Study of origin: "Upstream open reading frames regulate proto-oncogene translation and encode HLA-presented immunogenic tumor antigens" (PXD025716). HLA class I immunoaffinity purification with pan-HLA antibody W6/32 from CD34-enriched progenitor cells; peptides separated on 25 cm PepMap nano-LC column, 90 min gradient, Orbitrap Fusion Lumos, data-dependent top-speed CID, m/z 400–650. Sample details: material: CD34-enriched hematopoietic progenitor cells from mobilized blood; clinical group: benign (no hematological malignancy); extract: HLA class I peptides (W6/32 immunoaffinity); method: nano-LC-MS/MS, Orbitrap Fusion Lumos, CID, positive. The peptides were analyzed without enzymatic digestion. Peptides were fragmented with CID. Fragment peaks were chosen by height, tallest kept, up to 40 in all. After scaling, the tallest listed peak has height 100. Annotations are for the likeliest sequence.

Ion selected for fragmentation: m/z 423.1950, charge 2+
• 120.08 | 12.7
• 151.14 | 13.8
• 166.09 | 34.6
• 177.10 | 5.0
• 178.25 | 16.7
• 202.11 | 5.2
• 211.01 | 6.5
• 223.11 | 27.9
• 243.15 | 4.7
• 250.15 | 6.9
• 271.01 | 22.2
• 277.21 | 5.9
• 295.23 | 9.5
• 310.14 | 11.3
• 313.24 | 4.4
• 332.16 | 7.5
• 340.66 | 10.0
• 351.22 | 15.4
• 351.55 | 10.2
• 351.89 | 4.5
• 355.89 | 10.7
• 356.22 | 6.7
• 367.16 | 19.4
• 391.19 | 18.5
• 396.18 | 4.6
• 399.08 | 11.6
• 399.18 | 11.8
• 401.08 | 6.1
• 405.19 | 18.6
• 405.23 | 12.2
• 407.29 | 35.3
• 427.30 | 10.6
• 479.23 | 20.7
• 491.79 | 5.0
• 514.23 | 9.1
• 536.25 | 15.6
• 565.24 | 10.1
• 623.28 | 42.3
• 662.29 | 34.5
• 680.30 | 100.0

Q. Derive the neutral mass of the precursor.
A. Take the m/z, subtract 1.00728, multiply what remains by 2, and you get 844.375 Da.

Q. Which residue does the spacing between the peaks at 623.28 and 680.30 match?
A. A difference of 57.02 is observed; it matches glycine (G), residue mass 57.02.

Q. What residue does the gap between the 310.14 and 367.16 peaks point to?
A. The step is 57.02; glycine (G) has residue mass 57.02 and matches it.

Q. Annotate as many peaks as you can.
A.
  166.09 y1 +F
  223.11 y2 +G
  310.14 y3 +S
  367.16 y4 +G
  514.23 y5 +F
  332.16 b3 +FPS
  479.23 b4 +F
  536.25 b5 +G
  623.28 b6 +S
  680.30 b7 +G
  662.29 b7-18
  120.08 immonium F

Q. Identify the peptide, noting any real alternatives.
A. FPSFGSGF
ID confidence: good

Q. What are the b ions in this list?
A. b3, b4, b5, b6 and b7.

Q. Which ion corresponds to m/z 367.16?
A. m/z 367.16 is identified as y4, representing the last 4 residues (GSGF), charge 1+.

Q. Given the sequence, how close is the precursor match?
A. From the calculated m/z, 423.1951, an error of -0.1 ppm follows.

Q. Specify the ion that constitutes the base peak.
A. The signal at m/z 680.30 corresponds to b7, namely the first 7 residues (FPSFGSG), charge 1+.